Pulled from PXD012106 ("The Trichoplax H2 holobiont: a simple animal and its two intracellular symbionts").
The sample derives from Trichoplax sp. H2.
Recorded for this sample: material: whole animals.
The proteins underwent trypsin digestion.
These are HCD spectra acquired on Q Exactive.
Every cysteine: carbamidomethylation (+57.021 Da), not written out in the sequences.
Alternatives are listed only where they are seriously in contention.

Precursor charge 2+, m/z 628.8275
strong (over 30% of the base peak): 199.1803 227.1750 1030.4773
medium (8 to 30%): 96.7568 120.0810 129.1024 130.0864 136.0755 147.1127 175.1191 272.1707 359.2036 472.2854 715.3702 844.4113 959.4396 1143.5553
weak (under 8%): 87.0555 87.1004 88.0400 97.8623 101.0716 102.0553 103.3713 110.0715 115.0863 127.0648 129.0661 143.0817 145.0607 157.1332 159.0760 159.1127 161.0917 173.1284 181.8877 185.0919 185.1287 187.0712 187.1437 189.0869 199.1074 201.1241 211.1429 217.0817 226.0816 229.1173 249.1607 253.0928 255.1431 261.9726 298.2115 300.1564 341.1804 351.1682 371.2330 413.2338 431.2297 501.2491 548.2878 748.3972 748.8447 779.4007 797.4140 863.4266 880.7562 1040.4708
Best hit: ILADENELSPR
Posterior probability: 99%
Next best: none in contention
Elemental formula: C53H89N15O20
Calculated mass: 1255.6408 Da
Intensity explained: 66%
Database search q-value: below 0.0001
Protein: Anion exchange protein (TRIADDRAFT_54168, B3RRA8)
Peak labels: N immonium at 87.0555, D immonium at 88.0400, E immonium at 102.0553, internal-LA-CO at 157.1332, internal-AD-CO at 159.0760, internal-LS-CO at 173.1284, y1+ at 175.1191, internal-SP at 185.0919, internal-LA at 185.1287, internal-AD at 187.0712, a2+ at 199.1803, internal-LS at 201.1241, b2+ at 227.1750, y2-NH3+ at 255.1431, y2+ at 272.1707, b3+ at 298.2115, internal-LAD at 300.1564, y3+ at 359.2036, b4+ at 413.2338, y4+ at 472.2854, y6+ at 715.3702, y7+ at 844.4113, y8+ at 959.4396, y9+ at 1030.4773, y10+ at 1143.5553